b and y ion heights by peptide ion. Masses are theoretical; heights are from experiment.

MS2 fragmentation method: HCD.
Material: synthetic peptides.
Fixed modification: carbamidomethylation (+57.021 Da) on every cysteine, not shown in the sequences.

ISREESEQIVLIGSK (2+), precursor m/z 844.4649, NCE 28
147.113 333 y1
234.145 333 y2
291.166 833 y3
404.250 666 y4
480.225 333 b8 2+
517.334 500 y5
536.767 666 b9 2+
586.301 666 b10 2+
616.403 166 y6
642.843 166 b11 2+
959.443 500 b8
1072.527 666 b9
1171.595 833 b10
1284.679 999 b11
1397.763 500 b12
1454.785 333 b13

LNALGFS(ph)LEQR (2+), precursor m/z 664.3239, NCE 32
175.119 110 y1
228.134 779 b2
299.171 999 b3
303.178 190 y2
412.255 40 b4
432.220 80 y3
515.242 80 y8 2+
545.304 110 y4
712.303 120 y5
916.392 500 y7
1029.476 150 y8
1100.514 150 y9
1214.557 30 y10

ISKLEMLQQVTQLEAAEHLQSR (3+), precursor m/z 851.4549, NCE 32
175.119 143 y1
201.123 143 b2
262.151 143 y2
320.680 143 y5 2+
329.218 143 b3
390.210 285 y3
420.720 95 y7 2+
442.302 333 b4
456.238 190 y8 2+
503.294 285 y4
536.297 95 b9 2+
571.345 190 b5
577.302 190 y10 2+
636.355 95 b11 2+
640.353 571 y5
691.855 333 y12 2+
702.385 238 b6
741.389 95 y13 2+
756.926 95 b13 2+
769.395 428 y6
805.418 238 y14 2+
815.470 333 b7
840.432 571 y7
869.448 238 y15 2+
892.485 95 b16 2+
911.469 999 y8
925.990 190 y16 2+
943.528 190 b8
991.510 333 y17 2+
1040.512 856 y9
1056.031 285 y18 2+
1071.587 190 b9
1082.078 95 b19 2+
1112.573 285 y19 2+
1153.596 619 y10
1281.655 380 y11
1382.702 523 y12
1399.761 95 b12

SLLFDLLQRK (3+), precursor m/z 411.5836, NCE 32
147.113 40 y1
201.123 390 b2
272.682 40 y4 2+
303.214 80 y2
314.207 20 b3
329.224 190 y5 2+
386.737 170 y6 2+
431.272 370 y3
460.272 559 y7 2+
461.276 70 b4
516.814 290 y8 2+
544.357 519 y4
657.441 519 y5
772.468 999 y6
919.536 300 y7

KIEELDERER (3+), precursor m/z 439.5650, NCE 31
175.119 120 y1
230.635 80 y3 2+
295.156 999 y4 2+
304.162 50 y2
352.670 20 y5 2+
409.212 120 y6 2+
460.263 20 y3
473.733 170 y7 2+
538.254 729 y8 2+
589.305 50 y4
594.796 879 y9 2+
704.332 20 y5
728.383 50 b6

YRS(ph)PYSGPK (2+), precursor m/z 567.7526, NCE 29
147.113 40 y1
244.166 330 y2
301.187 340 y3
320.172 180 b2
388.219 310 y4
486.221 100 y8 2+
487.170 440 b3
494.700 30 b8 2+
551.282 40 y5
648.335 999 y6
747.286 160 b5
815.333 90 y7
834.318 20 b6
891.340 160 b7

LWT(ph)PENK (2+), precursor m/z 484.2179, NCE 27
147.113 120 y1
244.129 70 y4 2+
261.156 340 y2
300.171 619 b2
390.198 80 y3
427.676 330 y6 2+
481.185 270 b3
487.251 999 y4
668.265 480 y5
707.280 40 b5
854.344 490 y6

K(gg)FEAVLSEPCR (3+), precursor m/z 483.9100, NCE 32
175.119 150 y1
216.605 120 y3 2+
335.150 60 y2
390.214 40 b2
401.727 10 b6 2+
432.202 999 y3
519.256 120 b3
561.245 200 y4
590.293 350 b4
648.277 949 y5
689.362 609 b5
761.361 230 y6
802.446 90 b6
860.429 10 y7
889.478 20 b7